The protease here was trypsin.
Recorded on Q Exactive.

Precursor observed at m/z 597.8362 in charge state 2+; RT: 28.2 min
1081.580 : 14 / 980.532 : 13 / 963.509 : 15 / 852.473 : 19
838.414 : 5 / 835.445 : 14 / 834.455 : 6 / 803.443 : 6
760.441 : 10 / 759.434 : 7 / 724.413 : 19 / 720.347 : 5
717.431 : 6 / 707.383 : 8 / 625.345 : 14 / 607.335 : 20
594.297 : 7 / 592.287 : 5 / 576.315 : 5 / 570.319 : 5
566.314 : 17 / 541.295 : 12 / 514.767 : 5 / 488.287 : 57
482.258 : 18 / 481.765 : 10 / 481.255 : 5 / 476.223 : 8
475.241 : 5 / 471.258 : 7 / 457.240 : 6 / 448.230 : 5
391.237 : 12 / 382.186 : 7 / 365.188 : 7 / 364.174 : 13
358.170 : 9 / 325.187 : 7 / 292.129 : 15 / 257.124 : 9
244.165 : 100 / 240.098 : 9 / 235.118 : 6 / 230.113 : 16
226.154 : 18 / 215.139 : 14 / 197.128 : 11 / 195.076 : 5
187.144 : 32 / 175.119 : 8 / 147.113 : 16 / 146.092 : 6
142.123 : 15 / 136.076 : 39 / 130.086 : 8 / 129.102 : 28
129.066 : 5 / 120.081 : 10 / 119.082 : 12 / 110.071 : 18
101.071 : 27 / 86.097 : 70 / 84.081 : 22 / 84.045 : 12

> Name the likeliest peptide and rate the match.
{"ITQQVHPFPK": 0.99}

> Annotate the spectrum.
147.113 → y1+
244.165 → y2+
391.237 → y3+
488.287 → y4+
625.345 → y5+
724.413 → y6+
852.473 → y7+
980.532 → y8+
1081.580 → y9+
541.295 → y9++
215.139 → b2+
471.258 → b4+
570.319 → b5+
707.383 → b6+
129.102 → y1-H2O+
130.086 → y1-NH3+
226.154 → y2-H2O+
835.445 → y7-NH3+
963.509 → y8-NH3+
482.258 → y8-NH3++
197.128 → b2-H2O+
325.187 → b3-H2O+
187.144 → a2+
230.113 → internal TQ
235.118 → internal HP
257.124 → internal QQ
358.170 → internal TQQ
382.186 → internal HPF
457.240 → internal TQQV
481.255 → internal VHPF
84.045 → Imm-Q-NH3
84.081 → Imm-K-NH3
86.097 → Imm-L/I
101.071 → Imm-Q
110.071 → Imm-H
120.081 → Imm-F

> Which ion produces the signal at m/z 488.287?
Assignment for m/z 488.287: y4+, i.e. the last 4 residues (PFPK), charge 1+.

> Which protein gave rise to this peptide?
Transglutaminase-like domain-containing protein (DPMN_165243, A0A9D4EVQ6), residues 1197 to 1206.